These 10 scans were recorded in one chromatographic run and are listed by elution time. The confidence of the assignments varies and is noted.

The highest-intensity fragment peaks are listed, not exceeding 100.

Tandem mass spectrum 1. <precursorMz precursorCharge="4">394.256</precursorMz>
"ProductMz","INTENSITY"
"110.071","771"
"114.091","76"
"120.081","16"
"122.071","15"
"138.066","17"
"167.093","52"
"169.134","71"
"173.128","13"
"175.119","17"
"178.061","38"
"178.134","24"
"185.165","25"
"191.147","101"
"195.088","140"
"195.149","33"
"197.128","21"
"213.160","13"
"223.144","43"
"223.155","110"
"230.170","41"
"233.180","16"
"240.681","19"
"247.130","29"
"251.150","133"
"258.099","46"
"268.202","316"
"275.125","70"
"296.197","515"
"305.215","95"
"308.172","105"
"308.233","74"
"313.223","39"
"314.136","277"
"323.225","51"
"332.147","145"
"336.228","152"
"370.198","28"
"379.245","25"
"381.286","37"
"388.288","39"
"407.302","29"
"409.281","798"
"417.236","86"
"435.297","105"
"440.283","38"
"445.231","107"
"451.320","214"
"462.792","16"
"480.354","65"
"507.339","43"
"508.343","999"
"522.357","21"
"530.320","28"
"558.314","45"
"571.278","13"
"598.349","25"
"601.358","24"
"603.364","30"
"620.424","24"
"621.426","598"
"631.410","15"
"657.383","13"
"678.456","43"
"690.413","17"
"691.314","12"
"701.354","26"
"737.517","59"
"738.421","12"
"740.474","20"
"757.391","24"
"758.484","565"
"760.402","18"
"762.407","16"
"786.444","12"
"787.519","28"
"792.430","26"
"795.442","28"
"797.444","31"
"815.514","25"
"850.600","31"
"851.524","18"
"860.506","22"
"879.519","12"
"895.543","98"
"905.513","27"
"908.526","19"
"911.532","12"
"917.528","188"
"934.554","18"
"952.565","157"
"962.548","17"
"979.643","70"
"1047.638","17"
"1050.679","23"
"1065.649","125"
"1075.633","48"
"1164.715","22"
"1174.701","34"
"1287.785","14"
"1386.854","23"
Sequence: [TMTpro]-RPSLHGLGK[TMTpro] picked at isotope +1
Certainty: 85%
Other possibilities: other (15%)
Calculated monoisotopic mass: 1571.9757 Da
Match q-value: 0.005
Identified fragments:
ion	m/z
immonium H	110.071
whole tag	305.215
int(LHG)	308.172
y1	451.320
y2	508.343
y3	621.426
b4-H2O	740.474
b4	758.484
y5	815.514
b5	895.543
b6-H2O	934.554
b6	952.565
b7-H2O	1047.638
b7	1065.649

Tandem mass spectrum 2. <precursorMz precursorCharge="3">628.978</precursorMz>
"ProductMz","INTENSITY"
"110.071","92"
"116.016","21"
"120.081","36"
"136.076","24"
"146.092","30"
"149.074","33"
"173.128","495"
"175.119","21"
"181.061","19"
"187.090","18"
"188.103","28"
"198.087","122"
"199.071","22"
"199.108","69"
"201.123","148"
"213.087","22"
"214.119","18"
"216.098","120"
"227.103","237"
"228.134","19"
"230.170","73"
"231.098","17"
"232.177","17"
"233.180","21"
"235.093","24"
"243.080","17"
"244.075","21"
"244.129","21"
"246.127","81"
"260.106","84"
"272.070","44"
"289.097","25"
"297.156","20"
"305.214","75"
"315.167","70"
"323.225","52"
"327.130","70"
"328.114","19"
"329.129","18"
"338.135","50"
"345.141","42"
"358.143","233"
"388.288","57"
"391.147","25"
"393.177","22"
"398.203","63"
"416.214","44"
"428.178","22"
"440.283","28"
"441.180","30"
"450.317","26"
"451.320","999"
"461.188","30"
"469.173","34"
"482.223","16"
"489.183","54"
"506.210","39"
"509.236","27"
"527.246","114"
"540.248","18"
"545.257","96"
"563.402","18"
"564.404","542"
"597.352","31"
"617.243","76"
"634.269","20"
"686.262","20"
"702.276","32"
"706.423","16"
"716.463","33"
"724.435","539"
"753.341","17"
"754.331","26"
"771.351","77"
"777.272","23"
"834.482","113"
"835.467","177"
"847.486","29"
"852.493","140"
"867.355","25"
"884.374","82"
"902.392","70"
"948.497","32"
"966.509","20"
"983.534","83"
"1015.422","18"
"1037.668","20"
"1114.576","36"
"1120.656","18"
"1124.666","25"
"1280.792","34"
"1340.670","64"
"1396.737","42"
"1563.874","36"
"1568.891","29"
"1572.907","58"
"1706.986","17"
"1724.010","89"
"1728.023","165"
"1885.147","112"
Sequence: TVNTEPEMMQC[Carbamidomethyl]LK[TMTpro]
Certainty: 99%
Calculated monoisotopic mass: 1883.9116 Da
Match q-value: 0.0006
Identified fragments:
ion	m/z
a2	173.128
int(NT-CO)	188.103
int(NT-H2O)	198.087
int(EP-CO)	199.108
b2	201.123
int(TE-H2O)	213.087
int(VN)	214.119
int(NT)	216.098
int(EP)	227.103
int(TE)	231.098
int(MQ)	260.106
int(QC[Carbamidomethyl])	289.097
b3-H2O	297.156
whole tag	305.214
b3	315.167
int(NTE-H2O)	327.130
int(NTE)	345.141
int(PEM)	358.143
int(MMQ)	391.147
b4-H2O	398.203
b4	416.214
y1	451.320
int(PEMM)	489.183
b5-H2O	527.246
b5	545.257
y2	564.404
int(PEMMQ)	617.243
y3-H2O	706.423
y3	724.435
b7-H2O	753.341
b7-NH3	754.331
b7	771.351
int(PEMMQC[Carbamidomethyl])	777.272
y4-H2O	834.482
y4-NH3	835.467
y4	852.493
b8-H2O	884.374
b8	902.392
y5-NH3	966.509
y5	983.534
b9-H2O	1015.422
y6	1114.576
y8	1340.670

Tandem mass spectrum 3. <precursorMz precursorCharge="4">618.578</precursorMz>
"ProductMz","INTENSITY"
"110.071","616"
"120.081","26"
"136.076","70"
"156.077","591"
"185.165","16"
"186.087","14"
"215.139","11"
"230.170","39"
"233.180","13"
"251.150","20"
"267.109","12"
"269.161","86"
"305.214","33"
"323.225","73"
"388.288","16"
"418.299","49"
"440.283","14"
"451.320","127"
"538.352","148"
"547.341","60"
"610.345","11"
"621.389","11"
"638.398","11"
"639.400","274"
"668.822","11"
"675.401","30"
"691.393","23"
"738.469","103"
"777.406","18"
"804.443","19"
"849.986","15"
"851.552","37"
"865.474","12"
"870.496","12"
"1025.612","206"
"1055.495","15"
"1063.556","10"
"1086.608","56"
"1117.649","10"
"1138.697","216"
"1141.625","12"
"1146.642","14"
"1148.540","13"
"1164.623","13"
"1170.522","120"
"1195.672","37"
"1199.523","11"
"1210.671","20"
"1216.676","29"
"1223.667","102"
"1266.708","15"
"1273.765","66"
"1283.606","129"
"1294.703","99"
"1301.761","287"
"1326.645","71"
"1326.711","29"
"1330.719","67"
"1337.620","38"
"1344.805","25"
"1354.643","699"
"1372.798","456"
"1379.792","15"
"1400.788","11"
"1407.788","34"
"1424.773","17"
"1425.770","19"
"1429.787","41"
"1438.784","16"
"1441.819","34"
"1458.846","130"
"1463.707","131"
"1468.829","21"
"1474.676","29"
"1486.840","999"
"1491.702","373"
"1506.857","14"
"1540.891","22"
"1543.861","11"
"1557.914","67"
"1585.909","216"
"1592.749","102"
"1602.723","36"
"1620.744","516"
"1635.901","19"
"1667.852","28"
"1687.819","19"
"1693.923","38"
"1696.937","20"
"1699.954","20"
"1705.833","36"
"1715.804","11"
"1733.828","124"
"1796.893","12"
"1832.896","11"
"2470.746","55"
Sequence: [TMTpro]-LEQENDDLAHELVTSK[TMTpro] and a sodium ion in place of a proton (+21.982 Da), position not fixed by the fragments
Certainty: 90%
Identified fragments:
ion	m/z
immonium H	110.071
int(HE)	267.109
whole tag	305.214
b1	418.299
y1	451.320
y2	538.352
b2	547.341
y3-H2O	621.389
y3	639.400
b3	675.401
y4	738.469
y11²⁺	777.406
b4	804.443
y5	851.552
y7	1117.649
b7	1170.522
b8	1283.606
a9	1326.645
b9-NH3	1337.620
b9	1354.643
y10	1438.784
a10	1463.707
b10-NH3	1474.676
b10	1491.702
a11	1592.749
b11-H2O	1602.723
b11	1620.744
y12	1667.852
a12	1705.833
b12-H2O	1715.804
b12	1733.828
y13	1796.893
b13	1832.896

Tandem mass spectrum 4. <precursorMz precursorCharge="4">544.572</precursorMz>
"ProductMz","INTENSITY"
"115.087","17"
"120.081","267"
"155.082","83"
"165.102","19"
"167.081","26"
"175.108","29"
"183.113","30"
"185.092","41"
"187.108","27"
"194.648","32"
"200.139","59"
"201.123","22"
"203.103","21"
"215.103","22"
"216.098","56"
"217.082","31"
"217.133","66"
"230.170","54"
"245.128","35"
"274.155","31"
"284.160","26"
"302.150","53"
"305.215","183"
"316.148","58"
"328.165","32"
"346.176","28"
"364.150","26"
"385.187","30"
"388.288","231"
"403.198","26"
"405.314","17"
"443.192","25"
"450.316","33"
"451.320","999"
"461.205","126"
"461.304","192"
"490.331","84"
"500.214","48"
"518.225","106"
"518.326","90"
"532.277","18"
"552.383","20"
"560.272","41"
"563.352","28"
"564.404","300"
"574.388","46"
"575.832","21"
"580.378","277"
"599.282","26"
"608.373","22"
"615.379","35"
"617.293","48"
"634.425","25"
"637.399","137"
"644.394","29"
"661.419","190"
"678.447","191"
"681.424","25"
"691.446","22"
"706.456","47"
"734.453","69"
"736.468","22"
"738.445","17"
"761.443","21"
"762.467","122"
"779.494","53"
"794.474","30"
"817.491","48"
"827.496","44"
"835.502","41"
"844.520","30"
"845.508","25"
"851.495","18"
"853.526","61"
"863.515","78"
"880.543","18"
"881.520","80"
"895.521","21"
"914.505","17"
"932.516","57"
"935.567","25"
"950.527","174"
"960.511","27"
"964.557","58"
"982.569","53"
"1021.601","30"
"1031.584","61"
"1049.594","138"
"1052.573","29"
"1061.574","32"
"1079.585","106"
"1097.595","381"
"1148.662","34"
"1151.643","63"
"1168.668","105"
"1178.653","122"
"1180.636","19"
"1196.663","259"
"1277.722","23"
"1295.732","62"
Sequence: FK[TMTpro]GPFTDVVTTNLK[TMTpro]
Certainty: 99%
Calculated monoisotopic mass: 2174.2596 Da
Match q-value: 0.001
Protein match: Vesicle-associated membrane protein-associated protein A (Vapa, Q9Z270)
Location: 25-38
Protein's organism: Rattus norvegicus
Identified fragments:
ion	m/z
immonium F	120.081
int(GP)	155.082
int(TT-CO)	175.108
int(VT-H2O)	183.113
int(TT-H2O)	185.092
int(DV-CO)	187.108
int(VT)	201.123
int(TT)	203.103
int(DV)	215.103
int(TN)	216.098
int(TD)	217.082
int(PF-CO)	217.133
int(PF)	245.128
int(GPF)	302.150
whole tag	305.215
int(TDV)	316.148
int(PFT-H2O)	328.165
int(PFT)	346.176
int(FTD)	364.150
int(GPFT)	403.198
y1	451.320
int(PFTD)	461.205
int(K[TMTpro]G)	490.331
a2	552.383
int(PFTDV)	560.272
b2-NH3	563.352
y2	564.404
b2	580.378
b3	637.399
y3-NH3	661.419
y3	678.447
a4	706.456
b4	734.453
y4-NH3	762.467
y4	779.494
a5	853.526
b5-H2O	863.515
y5	880.543
b5	881.520
b6-H2O	964.557
b6	982.569
b7-H2O	1079.585
b7	1097.595
a8	1168.668
b8-H2O	1178.653
b8	1196.663
b9-H2O	1277.722
b9	1295.732

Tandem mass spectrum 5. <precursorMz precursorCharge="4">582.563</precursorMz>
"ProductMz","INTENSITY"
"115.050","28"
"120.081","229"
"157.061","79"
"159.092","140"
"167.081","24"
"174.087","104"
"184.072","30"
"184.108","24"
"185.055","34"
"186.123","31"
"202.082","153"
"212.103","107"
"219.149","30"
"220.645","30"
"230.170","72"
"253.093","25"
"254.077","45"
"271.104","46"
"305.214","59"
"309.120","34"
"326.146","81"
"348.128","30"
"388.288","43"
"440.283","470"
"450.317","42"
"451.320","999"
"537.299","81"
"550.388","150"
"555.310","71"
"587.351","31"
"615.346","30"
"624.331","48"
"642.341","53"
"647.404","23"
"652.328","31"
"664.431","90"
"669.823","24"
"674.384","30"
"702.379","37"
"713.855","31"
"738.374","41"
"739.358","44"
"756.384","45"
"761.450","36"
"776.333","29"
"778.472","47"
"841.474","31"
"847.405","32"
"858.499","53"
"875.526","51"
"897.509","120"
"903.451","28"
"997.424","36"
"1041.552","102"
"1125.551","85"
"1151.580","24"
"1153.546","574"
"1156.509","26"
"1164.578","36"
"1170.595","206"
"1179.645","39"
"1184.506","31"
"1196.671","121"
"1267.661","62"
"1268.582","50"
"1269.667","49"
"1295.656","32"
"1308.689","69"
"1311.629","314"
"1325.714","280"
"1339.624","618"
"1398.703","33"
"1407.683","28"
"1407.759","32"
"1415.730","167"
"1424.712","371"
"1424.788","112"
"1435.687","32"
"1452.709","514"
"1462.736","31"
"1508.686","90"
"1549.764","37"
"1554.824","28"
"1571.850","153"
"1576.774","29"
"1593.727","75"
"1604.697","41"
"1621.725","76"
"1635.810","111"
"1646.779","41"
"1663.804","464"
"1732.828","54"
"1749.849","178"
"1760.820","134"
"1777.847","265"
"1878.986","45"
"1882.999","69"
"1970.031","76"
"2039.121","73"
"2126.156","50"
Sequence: [TMTpro]-NSSYFVEWIPNNVK[TMTpro] plus a sodium ion in place of a proton (+21.982 Da), site not determined
Certainty: 90%
Identified fragments:
ion	m/z
immonium F	120.081
immonium W	159.092
int(PN-CO)	184.108
int(PN)	212.103
whole tag	305.214
int(PNN)	326.146
y1	451.320
y2	550.388
y3-NH3	647.404
y3	664.431
b4-H2O	738.374
b4-NH3	739.358
b4	756.384
y4-NH3	761.450
y4	778.472
y5-NH3	858.499
y5	875.526
b5	903.451
a7	1125.551
b7	1153.546
y8-NH3	1308.689
a8	1311.629
y8	1325.714
b8	1339.624
y9-NH3	1407.759
a9	1424.712
y9	1424.788
b9-NH3	1435.687
b9	1452.709
b10	1549.764
y10-NH3	1554.824
y10	1571.850
a11	1635.810
b11-NH3	1646.779
b11	1663.804
a12	1749.849
b12-NH3	1760.820
b12	1777.847

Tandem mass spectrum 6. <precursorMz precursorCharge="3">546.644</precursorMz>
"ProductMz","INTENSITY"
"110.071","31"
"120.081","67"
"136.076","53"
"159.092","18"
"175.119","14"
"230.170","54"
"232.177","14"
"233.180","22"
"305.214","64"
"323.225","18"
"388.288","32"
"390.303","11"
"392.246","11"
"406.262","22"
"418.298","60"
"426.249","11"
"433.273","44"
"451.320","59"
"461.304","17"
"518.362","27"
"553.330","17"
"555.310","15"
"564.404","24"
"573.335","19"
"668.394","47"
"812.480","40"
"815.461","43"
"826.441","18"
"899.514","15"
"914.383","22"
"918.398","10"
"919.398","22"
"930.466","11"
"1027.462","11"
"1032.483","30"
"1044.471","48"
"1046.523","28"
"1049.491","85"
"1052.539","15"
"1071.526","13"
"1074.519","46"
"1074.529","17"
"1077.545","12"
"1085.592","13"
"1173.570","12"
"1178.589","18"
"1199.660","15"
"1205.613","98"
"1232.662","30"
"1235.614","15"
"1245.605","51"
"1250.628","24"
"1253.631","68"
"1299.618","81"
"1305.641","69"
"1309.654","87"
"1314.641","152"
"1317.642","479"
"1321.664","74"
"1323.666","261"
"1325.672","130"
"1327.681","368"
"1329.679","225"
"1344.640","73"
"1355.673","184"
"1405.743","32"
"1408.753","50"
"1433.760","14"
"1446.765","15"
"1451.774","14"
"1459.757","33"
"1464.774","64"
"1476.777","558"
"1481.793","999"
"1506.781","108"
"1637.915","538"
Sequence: [TMTpro]-TFWSPELK[TMTpro] + a sodium ion in place of a proton (+21.982 Da) (site open)
Certainty: 40%
Other possibilities: other (60%)
Identified fragments:
ion	m/z
immonium F	120.081
immonium W	159.092
whole tag	305.214
b1	406.262
y1	451.320
b2	553.330
y2	564.404
y4	812.480
b4	826.441
y5	899.514
a6	1046.523
b6	1074.519
y6	1085.592
y7	1232.662
precursor	1637.915

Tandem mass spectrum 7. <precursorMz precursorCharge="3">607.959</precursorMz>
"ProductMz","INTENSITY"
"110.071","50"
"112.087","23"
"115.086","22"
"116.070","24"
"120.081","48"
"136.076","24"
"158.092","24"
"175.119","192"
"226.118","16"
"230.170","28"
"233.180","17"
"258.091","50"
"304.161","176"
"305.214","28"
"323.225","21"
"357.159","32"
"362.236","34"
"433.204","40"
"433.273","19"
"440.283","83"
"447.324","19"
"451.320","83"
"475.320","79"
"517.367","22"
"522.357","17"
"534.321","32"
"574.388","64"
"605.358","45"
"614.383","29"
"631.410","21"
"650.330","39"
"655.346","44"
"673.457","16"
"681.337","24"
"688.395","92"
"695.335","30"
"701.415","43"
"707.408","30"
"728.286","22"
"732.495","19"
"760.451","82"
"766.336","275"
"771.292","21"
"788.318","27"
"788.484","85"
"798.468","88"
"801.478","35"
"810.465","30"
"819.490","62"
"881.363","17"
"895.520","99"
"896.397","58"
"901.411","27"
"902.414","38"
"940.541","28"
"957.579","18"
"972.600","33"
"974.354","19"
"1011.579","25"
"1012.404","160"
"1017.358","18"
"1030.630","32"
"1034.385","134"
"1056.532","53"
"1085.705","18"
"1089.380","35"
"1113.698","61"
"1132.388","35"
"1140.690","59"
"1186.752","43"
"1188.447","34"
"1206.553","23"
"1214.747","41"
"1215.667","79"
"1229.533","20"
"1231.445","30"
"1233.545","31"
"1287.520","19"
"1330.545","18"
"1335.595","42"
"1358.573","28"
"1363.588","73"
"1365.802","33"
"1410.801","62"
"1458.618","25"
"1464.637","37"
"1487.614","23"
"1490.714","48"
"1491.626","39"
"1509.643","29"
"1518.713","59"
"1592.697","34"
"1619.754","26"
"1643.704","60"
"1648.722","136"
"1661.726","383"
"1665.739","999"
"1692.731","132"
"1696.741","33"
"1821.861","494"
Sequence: [TMTpro]-GLVVDMDGFEEER + a sodium ion in place of a proton (+21.982 Da) (site open)
Certainty: 90%
Protein match: Alanine--tRNA ligase, cytoplasmic (Aars1, P50475)
Location: 433-445
Protein's organism: Rattus norvegicus
Identified fragments:
ion	m/z
immonium R-NH3	112.087
immonium F	120.081
y1-NH3	158.092
y1	175.119
y2	304.161
whole tag	305.214
b1	362.236
y3	433.204
a2	447.324
b2	475.320
b3	574.388
b4	673.457
y6	766.336
b5	810.465
y7	881.363
y8	1012.404
b7	1056.532
y9-NH3	1132.388
y10-NH3	1231.445
a11	1490.714
b11	1518.713
precursor	1821.861

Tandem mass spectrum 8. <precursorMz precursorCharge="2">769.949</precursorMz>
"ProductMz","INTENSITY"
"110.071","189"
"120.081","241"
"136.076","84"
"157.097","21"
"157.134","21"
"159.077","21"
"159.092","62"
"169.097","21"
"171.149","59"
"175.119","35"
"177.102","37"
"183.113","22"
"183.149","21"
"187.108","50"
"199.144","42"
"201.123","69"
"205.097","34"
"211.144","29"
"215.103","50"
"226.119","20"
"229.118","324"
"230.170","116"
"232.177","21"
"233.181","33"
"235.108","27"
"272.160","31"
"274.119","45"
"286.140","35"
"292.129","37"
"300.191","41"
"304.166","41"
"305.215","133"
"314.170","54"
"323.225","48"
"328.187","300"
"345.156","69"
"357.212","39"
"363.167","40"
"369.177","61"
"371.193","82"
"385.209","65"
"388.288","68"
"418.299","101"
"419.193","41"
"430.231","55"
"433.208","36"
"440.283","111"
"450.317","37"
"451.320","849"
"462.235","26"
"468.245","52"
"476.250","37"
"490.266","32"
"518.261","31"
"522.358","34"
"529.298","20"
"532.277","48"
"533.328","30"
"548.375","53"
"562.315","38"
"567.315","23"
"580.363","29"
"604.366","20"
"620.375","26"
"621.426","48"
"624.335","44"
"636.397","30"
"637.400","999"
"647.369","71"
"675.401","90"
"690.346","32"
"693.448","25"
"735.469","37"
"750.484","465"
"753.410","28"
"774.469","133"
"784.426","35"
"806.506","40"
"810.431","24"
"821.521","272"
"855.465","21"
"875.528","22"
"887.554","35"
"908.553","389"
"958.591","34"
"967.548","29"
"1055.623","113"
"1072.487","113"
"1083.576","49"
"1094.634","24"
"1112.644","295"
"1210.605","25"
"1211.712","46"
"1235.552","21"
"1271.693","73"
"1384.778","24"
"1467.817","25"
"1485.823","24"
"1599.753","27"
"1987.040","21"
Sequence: IDVVGFSALWK[TMTpro]
Certainty: 99%
Calculated monoisotopic mass: 1537.8829 Da
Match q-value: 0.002
Protein match: Peflin (Pef1, Q641Z8)
Location: 170-180
Protein's organism: Rattus norvegicus
Identified fragments:
ion	m/z
immonium F	120.081
int(VG)	157.097
int(SA)	159.077
immonium W	159.092
int(VV-CO)	171.149
int(GF-CO)	177.102
int(DV-CO)	187.108
int(VV)	199.144
a2	201.123
int(GF)	205.097
int(DV)	215.103
b2	229.118
int(FS)	235.108
int(SAL)	272.160
int(GFS-H2O)	274.119
int(GFS)	292.129
a3	300.191
int(VGF)	304.166
whole tag	305.215
int(DVV)	314.170
b3	328.187
int(GFSA)	363.167
int(DVVG)	371.193
y1	451.320
y2-NH3	620.375
y2	637.400
y3	750.484
y4	821.521
y5	908.553
y6	1055.623
y7-H2O	1094.634
y7	1112.644
y8	1211.712

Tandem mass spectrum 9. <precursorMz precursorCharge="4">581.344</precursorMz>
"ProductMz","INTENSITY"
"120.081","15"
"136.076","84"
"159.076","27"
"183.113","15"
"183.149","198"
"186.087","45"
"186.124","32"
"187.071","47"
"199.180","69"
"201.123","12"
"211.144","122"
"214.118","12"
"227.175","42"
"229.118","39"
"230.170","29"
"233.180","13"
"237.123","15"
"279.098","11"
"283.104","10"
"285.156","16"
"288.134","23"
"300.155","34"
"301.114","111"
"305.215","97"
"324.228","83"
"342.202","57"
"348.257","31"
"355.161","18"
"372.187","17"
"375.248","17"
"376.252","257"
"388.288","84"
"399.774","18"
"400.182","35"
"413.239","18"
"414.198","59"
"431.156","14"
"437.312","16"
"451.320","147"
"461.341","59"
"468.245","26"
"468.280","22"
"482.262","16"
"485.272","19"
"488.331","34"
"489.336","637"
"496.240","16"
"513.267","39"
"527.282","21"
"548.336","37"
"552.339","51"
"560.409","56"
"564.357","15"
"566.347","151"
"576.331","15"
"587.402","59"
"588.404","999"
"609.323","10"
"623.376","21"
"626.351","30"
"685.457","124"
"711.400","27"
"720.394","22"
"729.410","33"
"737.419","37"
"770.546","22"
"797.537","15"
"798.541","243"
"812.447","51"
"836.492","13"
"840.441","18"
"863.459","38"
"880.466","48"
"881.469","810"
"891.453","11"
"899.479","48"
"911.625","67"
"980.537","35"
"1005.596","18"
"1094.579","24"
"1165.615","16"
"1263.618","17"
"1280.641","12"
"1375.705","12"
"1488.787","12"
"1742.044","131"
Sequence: [TMTpro]-AIVPILLDANVST[Dehydrated]YDK[TMTpro]
Certainty: 85%
Other possibilities: [TMTpro]-AIVPILLDANVS[Dehydrated]TYDK[TMTpro] (5%)
The doubt is over which residue is modified.
Calculated monoisotopic mass: 2321.3492 Da
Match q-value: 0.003
Protein match: Syntaxin-binding protein 1 (Stxbp1, P61765)
Location: 389-404
Protein's organism: Rattus norvegicus
Identified fragments for the first candidate:
ion	m/z
immonium Y	136.076
int(DA-CO)	159.076
int(PI-CO)	183.149
int(AN)	186.087
int(NV-CO)	186.124
int(DA)	187.071
int(IL-CO)	199.180
int(LD-CO)	201.123
int(PI)	211.144
int(NV)	214.118
int(IL)	227.175
int(LD)	229.118
int(YD)	279.098
int(ANV)	285.156
int(LDA)	300.155
int(DAN)	301.114
whole tag	305.215
int(PIL)	324.228
int(LLD)	342.202
a1	348.257
int(ANVS)	372.187
b1	376.252
int(DANV)	400.182
int(LLDA)	413.239
int(LDAN)	414.198
int(PILL)	437.312
y1	451.320
a2	461.341
b2	489.336
y2-H2O	548.336
int(PILLD)	552.339
a3	560.409
y2	566.347
b3	588.404
int(PILLDA)	623.376
b4	685.457
y3-H2O	711.400
y3	729.410
a5	770.546
b5	798.541
y4	812.447
y5-H2O	881.469
y5	899.479
b6	911.625
y6-H2O	980.537
y7-H2O	1094.579
y8-H2O	1165.615
y9-H2O	1280.641

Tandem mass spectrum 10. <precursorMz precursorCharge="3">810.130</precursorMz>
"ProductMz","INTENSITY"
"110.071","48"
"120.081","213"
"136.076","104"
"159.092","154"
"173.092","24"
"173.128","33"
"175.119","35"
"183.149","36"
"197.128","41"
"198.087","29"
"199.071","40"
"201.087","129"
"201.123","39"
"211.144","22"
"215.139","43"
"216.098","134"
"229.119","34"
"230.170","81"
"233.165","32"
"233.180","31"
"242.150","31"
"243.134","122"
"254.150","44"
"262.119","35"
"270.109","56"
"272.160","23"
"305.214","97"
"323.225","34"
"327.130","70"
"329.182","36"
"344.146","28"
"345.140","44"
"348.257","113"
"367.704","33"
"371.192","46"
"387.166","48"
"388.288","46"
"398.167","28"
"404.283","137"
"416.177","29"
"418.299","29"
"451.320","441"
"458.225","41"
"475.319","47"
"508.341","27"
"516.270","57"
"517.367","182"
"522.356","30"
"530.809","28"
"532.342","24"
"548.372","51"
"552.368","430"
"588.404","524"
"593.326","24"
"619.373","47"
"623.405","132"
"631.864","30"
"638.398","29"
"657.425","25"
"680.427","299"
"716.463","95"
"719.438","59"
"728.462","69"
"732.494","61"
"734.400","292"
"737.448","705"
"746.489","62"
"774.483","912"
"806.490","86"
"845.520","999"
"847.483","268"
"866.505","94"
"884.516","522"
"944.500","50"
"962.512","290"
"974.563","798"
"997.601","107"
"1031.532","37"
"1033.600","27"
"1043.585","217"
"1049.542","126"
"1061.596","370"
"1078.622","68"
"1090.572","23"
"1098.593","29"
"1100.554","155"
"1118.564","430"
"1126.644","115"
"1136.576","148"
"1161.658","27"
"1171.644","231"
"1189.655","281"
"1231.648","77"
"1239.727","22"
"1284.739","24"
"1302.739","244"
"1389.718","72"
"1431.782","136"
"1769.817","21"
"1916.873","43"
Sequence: [TMTpro]-VIAWAESQIEIFGGATK[TMTpro]
Certainty: 99%
Calculated monoisotopic mass: 2427.3659 Da
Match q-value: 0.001
Protein match: Neuronal pentraxin-1 (Nptx1, P47971)
Location: 406-422
Protein's organism: Rattus norvegicus
Identified fragments:
ion	m/z
immonium F	120.081
immonium W	159.092
int(AT)	173.092
int(SQ-H2O)	198.087
int(AE)	201.087
int(IE-CO)	215.139
int(SQ)	216.098
int(QI)	242.150
int(IE)	243.134
int(FGG)	262.119
whole tag	305.214
int(ESQ-H2O)	327.130
int(SQI)	329.182
int(ESQ)	345.140
int(QIE)	371.192
int(WAE)	387.166
b1	404.283
int(AESQ)	416.177
y1	451.320
int(ESQI)	458.225
b2	517.367
y2	552.368
b3	588.404
y3	623.405
y4	680.427
y5-H2O	719.438
y5	737.448
a4	746.489
b4	774.483
b5	845.520
y6-H2O	866.505
y6	884.516
b6	974.563
y7	997.601
a7	1033.600
b7-H2O	1043.585
b7	1061.596
y8	1126.644
a8	1161.658
b8-H2O	1171.644
b8	1189.655
y9	1239.727
b9-H2O	1284.739
b9	1302.739
b10	1431.782

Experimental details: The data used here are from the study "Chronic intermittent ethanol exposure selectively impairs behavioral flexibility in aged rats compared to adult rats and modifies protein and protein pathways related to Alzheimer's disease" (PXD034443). Sample origin: Rattus norvegicus. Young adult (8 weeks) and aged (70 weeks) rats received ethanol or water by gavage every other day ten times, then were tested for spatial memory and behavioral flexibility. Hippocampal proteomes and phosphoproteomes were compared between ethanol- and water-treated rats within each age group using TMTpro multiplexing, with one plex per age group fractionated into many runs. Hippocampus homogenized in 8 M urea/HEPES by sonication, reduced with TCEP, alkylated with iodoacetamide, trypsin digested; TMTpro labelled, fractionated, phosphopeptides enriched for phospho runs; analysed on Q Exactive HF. The sample: material: hippocampus; time: young adult (8 weeks old at start); tmt mix: ethanol gavage and water gavage rats; fraction: 14. Digested with trypsin. The instrument in this experiment was Q Exactive HF.